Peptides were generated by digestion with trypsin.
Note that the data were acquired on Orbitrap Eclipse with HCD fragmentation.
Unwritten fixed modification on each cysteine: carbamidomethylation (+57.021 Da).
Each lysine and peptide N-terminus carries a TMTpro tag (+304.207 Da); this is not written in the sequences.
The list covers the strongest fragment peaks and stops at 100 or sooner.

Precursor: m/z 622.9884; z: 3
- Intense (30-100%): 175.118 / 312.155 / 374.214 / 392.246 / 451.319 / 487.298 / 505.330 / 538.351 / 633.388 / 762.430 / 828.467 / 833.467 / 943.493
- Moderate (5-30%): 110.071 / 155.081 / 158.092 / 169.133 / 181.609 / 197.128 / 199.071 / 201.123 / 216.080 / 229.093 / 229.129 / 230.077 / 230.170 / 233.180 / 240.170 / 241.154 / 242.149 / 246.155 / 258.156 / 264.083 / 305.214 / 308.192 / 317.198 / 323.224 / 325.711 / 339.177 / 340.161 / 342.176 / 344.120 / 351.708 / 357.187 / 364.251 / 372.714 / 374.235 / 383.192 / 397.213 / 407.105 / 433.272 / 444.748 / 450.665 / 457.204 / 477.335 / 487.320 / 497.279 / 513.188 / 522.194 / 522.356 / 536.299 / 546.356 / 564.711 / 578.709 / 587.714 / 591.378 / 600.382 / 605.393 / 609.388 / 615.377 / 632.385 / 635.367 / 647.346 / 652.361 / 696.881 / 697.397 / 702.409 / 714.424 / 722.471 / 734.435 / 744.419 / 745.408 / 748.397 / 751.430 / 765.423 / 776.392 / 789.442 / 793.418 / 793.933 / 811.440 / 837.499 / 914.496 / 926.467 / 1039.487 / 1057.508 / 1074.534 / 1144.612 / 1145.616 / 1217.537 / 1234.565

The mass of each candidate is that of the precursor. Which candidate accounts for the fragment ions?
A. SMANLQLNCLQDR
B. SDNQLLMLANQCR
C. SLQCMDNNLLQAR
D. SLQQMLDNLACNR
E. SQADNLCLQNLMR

Answer C: SLQCMDNNLLQAR. Per candidate, the matched b and y ions number 2 for A, 2 for B, 15 for C, 5 for D and 2 for E.

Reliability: 0.99
Labelled peaks:
| m/z | ion |
|---|---|
| 175.118 | y1 +R |
| 246.155 | y2 +A |
| 374.214 | y3 +Q |
| 487.298 | y4 +L |
| 600.382 | y5 +L |
| 714.424 | y6 +N |
| 828.467 | y7 +N |
| 943.493 | y8 +D |
| 1074.534 | y9 +M |
| 1234.565 | y10 +C |
| 392.246 | b1 +S |
| 505.330 | b2 +L |
| 633.388 | b3 +Q |
| 793.418 | b4 +C |
| 1039.487 | b6 +MD |
| 158.092 | y1-17 |
| 229.129 | y2-17 |
| 357.187 | y3-17 |
| 697.397 | y6-17 |
| 811.440 | y7-17 |
| 926.467 | y8-17 |
| 1057.508 | y9-17 |
| 1217.537 | y10-17 |
| 487.320 | b2-18 |
| 615.377 | b3-18 |
| 776.392 | b4-17 |
| 364.251 | a1 |
| 477.335 | a2 |
| 605.393 | a3 |
| 765.423 | a4 |
| 229.093 | internal NN |
| 230.077 | internal DN |
| 242.149 | internal LQ |
| 342.176 | internal NNL |
| 344.120 | internal DNN |
| 407.105 | internal CMD |
| 457.204 | internal DNNL |
| 305.214 | whole tag |